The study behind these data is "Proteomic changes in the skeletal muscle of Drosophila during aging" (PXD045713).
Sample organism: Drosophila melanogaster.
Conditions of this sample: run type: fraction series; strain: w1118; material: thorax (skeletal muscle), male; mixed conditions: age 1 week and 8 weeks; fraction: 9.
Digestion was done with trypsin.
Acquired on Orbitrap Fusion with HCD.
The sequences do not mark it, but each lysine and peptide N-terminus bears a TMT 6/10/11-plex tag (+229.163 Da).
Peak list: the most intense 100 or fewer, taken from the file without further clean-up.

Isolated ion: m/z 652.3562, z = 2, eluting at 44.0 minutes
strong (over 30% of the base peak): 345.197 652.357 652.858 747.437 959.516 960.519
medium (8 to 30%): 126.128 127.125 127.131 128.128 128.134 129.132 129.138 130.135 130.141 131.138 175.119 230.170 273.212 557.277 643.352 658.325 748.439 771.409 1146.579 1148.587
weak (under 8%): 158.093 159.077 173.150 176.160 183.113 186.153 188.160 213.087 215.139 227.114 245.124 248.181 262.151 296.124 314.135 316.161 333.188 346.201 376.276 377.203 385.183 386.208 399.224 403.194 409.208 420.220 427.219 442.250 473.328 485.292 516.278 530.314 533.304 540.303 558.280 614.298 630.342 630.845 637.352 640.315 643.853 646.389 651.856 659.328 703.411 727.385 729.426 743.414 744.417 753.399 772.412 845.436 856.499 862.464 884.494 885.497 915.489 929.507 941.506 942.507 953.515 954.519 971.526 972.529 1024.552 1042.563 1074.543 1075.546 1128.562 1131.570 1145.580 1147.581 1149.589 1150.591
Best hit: DPDTIISASR (99%)
Chemical formula: C52[13C]4H95N14[15N]O20
Precursor error: -0.3 ppm
Intensity explained: 87%
Backbone bonds with an ion: 9 of 9
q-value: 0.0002
Neutral mass: 1302.698 Da
Annotated peaks: y1 +R 175.119, y2 +S 262.151, y3 +A 333.188, y4 +S 420.220, y5 +I 533.304, y6 +I 646.389, y7 +T 747.437, y8 +D 862.464, y9 +P 959.516, b1 +D 345.197, b2 +P 442.250, b3 +D 557.277, b4 +T 658.325, b5 +I 771.409, b6 +I 884.494, b7 +S 971.526, b8 +A 1042.563, y1-NH3 158.093, y2-NH3 245.124, y3-NH3 316.161, y4-NH3 403.194, y5-NH3 516.278, y7-H2O 729.426, y8-NH3 845.436, y9-H2O 941.506, b4-H2O 640.315, b5-H2O 753.399, b7-H2O 953.515, b8-H2O 1024.552, a5 743.414, a6 856.499, parent-H2O++ 643.352, parent++ 652.357, int. SA 159.077, int. PD 213.087, int. TI 215.139, int. PDT-H2O 296.124, int. PDT 314.135, int. PDTI 427.219, int. PDTII 540.303, cleaved tag 230.170, reporter ion 126.128, reporter ion 127.125, reporter ion 127.131, reporter ion 128.128, reporter ion 128.134, reporter ion 129.132, reporter ion 129.138, reporter ion 130.135, reporter ion 130.141, reporter ion 131.138, b1 isotope 346.201, b3 isotope 558.280, parent-H2O++ isotope 643.853, parent++ isotope 652.858, b4 isotope 659.328, a5 isotope 744.417, y7 isotope 748.439, b5 isotope 772.412, b6 isotope 885.497, y9-H2O isotope 942.507, b7-H2O isotope 954.519, y9 isotope 960.519, b7 isotope 972.529